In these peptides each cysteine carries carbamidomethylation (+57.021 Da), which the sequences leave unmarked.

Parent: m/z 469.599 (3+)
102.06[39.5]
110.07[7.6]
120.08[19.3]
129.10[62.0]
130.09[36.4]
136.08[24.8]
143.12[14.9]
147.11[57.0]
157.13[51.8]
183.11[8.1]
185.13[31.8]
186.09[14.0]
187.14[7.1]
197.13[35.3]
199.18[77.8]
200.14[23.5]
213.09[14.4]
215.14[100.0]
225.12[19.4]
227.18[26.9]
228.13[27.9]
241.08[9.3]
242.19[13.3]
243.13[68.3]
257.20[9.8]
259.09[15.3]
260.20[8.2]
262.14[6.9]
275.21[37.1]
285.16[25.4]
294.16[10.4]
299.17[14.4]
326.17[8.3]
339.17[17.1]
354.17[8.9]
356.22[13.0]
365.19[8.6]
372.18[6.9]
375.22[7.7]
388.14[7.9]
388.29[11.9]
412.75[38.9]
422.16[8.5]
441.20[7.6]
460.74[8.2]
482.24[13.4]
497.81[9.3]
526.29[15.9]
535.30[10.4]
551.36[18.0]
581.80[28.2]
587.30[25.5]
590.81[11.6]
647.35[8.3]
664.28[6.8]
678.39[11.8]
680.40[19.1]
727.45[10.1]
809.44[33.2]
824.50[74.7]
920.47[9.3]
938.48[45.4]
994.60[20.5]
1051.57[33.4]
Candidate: ILELEEEYIKK
Match confidence: 99%
Other contenders: -
PTMs: none | Molecular formula: C65H107N13O21 | Bonds covered: 10 of 10 | From protein: T-complex protein 1 subunit gamma (LOC116306122, A0A6P8IY04) | Measured neutral mass: 1405.775 Da
Identified fragments: E immonium at 102.06; y1-H2O at 129.10; y1-NH3 at 130.09; Y immonium at 136.08; y1 at 147.11; a2 at 199.18; b2 at 227.18; y2-H2O at 257.20; y2 at 275.21; internal ELE-H2O at 354.17; b3 at 356.22; internal ELE at 372.18; internal EEE at 388.14; y3 at 388.29; internal EEY at 422.16; y7-H2O^2 at 460.74; y8^2 at 526.29; y4 at 551.36; y9-H2O^2 at 581.80; y9^2 at 590.81; y10^2 at 647.35; y5 at 680.40; y6 at 809.44; y7-H2O at 920.47; y7 at 938.48; y8 at 1051.57
Probably co-isolated: LNHVAIAVPDLDK (3+, m/z 468.93): b2 at 228.13; y2 at 262.14; b3 at 365.19; y3 at 375.22; b5 at 535.30; y5 at 587.30

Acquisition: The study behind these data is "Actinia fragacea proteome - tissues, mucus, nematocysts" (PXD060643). The sample derives from Actinia fragacea. Sample details: extract: SDT buffer protein extract, trypsin digest. The proteins were cleaved with trypsin. Tandem mass spectra were obtained on Q Exactive HF by means of HCD fragmentation.